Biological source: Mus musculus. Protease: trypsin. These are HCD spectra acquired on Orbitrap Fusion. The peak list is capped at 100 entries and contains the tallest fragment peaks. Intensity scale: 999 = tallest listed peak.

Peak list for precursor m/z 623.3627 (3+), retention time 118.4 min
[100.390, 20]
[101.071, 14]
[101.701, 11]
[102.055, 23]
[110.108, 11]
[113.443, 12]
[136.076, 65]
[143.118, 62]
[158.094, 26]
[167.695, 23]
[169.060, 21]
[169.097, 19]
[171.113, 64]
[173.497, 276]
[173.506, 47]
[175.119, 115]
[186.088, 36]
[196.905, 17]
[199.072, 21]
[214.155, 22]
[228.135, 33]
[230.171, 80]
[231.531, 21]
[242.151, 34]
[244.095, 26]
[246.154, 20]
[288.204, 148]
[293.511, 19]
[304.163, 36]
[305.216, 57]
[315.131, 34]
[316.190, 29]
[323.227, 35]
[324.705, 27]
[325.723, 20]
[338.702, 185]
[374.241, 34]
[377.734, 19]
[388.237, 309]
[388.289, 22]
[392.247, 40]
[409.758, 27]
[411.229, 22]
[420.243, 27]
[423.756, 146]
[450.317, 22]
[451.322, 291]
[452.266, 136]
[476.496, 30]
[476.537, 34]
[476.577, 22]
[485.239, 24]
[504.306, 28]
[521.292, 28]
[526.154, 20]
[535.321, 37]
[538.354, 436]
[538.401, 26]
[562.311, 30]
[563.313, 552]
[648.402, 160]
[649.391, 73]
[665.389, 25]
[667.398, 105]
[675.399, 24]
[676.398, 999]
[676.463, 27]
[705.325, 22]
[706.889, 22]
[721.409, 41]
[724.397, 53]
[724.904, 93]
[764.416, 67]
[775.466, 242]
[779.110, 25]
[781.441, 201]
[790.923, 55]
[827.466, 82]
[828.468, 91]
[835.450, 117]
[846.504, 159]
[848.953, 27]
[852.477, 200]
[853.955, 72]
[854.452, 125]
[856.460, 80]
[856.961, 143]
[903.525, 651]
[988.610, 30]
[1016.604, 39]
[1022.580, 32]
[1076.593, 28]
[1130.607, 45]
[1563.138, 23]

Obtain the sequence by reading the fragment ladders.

At charge 3+, a precursor m/z of 623.3627 gives a neutral mass of 1867.066 Da.

Reading the y ions from the C-terminus, with water plus a proton (19.018) as the start:
y1 451.322: +432.304 = K(+304.21)
y2 538.354: +87.032 = S
y3 667.398: +129.044 = E
y4 781.441: +114.043 = N
y5 852.477: +71.036 = A
y7 1022.580: +170.103 = a mass that would fit A + V, or G + L/I
Mass difference, last y ion to MH+: 845.49 = a stretch of undetermined residues

b series, read from the N-terminus, beginning at a proton (1.007):
b1 392.247: +391.240 = S with the terminal +304.21
b3 563.313: +171.066 = a mass that would fit G + N
b4 676.398: +113.085 = L/I
b5 775.466: +99.068 = V
b6 846.504: +71.038 = A
b7 903.525: +57.021 = G
b8 1016.604: +113.079 = L/I

Combined: [TMTpro]-S{171.066}LVAGLANESK[TMTpro]. These steps give only the mass of each gap. Read L as L or I.

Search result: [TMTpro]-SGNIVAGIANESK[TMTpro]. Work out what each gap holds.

171.066 = GN (calculated 171.064)
Peptide mass: 1867.066 Da (calculated).

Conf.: confident
Assignments: y1 at 451.322, y2 at 538.354, y3 at 667.398, y4 at 781.441, y5 at 852.477, y7 at 1022.580, b1 at 392.247, b3 at 563.313, b4 at 676.398, b5 at 775.466, b6 at 846.504, b7 at 903.525, b8 at 1016.604, y3-H2O at 649.391, y4-NH3 at 764.416, y5-NH3 at 835.450, y8-NH3 at 1076.593, a3 at 535.321, a4 at 648.402, a8 at 988.610, int VA-CO at 143.118, int AN-CO at 158.094, int VA at 171.113, int AN at 186.088, int NI at 228.135, int AGI at 242.151, int NE at 244.095, int ANE at 315.131, imm E at 102.055, whole tag at 305.216